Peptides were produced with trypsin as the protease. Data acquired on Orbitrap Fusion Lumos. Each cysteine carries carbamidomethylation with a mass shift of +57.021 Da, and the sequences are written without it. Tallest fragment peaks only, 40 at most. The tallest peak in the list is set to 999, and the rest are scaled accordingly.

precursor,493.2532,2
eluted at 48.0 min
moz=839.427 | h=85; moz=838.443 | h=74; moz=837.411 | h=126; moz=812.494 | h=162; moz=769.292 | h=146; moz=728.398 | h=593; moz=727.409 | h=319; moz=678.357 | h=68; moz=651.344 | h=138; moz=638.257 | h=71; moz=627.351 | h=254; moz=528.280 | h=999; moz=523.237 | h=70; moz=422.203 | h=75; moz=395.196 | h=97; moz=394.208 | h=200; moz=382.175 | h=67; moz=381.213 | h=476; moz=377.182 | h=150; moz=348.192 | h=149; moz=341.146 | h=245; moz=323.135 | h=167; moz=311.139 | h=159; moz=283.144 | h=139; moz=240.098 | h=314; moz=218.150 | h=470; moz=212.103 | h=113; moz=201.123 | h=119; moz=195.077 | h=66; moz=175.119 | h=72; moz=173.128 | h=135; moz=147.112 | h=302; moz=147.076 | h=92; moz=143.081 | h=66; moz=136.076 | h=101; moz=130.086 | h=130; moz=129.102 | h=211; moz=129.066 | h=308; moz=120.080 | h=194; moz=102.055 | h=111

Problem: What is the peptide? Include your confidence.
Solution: {"EQTVFYAK": "99%"}

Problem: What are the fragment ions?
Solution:
- 102.055: a1
- 120.080: immonium F
- 129.102: y1-H2O
- 130.086: y1-NH3
- 136.076: immonium Y
- 147.112: y1
- 201.123: y2-NH3
- 218.150: y2
- 240.098: b2-H2O
- 283.144: int(FY-CO)
- 311.139: int(FY)
- 341.146: b3-H2O
- 348.192: int(TVF)
- 381.213: y3
- 382.175: int(FYA)
- 528.280: y4
- 627.351: y5
- 728.398: y6
- 838.443: y7-H2O
- 839.427: y7-NH3

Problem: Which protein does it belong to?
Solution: Mitochondrial-processing peptidase subunit beta (g.26414, A0A1B6GLP2, Cuerna arida), residues 122 to 129.